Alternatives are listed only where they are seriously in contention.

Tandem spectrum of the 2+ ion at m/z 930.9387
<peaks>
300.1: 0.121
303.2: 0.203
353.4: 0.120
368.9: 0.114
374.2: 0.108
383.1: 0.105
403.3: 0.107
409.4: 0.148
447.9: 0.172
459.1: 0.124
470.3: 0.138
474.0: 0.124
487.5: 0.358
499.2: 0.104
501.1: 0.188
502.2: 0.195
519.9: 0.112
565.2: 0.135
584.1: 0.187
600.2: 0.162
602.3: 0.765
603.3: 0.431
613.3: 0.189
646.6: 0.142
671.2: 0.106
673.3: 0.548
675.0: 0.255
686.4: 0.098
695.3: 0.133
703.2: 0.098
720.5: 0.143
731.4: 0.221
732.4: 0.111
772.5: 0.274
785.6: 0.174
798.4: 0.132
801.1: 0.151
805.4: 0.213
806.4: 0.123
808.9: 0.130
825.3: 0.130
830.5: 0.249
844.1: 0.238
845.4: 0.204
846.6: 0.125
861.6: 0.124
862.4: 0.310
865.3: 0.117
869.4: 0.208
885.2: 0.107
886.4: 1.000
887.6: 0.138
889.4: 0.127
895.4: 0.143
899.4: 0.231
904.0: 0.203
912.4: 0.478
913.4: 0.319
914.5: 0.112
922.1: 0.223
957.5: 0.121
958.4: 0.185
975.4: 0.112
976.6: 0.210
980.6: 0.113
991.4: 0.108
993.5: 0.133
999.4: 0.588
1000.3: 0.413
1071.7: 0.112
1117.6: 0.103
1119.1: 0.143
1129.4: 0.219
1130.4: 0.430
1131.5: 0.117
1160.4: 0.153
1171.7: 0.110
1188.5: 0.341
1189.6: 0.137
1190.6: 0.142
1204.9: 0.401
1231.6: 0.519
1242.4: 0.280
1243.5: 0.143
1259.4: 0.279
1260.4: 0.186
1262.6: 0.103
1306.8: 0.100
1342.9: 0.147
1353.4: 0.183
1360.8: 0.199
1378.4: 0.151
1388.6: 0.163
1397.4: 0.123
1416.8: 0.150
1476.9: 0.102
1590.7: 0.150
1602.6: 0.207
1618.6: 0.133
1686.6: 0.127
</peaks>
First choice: MIQEQTMLNVADN[Ammonia-loss]SGAR
Reliability: medium
Observed mass: 1859.863 Da
Assignments:
  303.2 y3+
  470.3 y5-NH3+
  487.5 y5+
  502.2 b4+
  602.3 y6+
  613.3 b5-NH3+
  673.3 y7+
  731.4 b6+
  732.4 b6+ 13C
  772.5 y8+
  808.9 y15++
  862.4 b7+
  869.4 y9-NH3+
  886.4 y9+
  887.6 y9+ 13C
  922.1 precursor-H2O++
  957.5 b8-H2O+
  958.4 b8-NH3+
  975.4 b8+
  999.4 y10+
  1000.3 y10+ 13C
  1130.4 y11+
  1131.5 y11+ 13C
  1188.5 b10+
  1189.6 b10+ 13C
  1231.6 y12+
  1686.6 b16+

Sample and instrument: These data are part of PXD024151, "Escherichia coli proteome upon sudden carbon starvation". The biological material was derived from Escherichia coli. Experimental condition: material: cells. The protein sample was treated with trypsin for digestion. Tandem mass spectra were obtained on LTQ Orbitrap Elite by means of CID fragmentation. Low-resolution MS/MS; allow 0.5 m/z on fragment masses.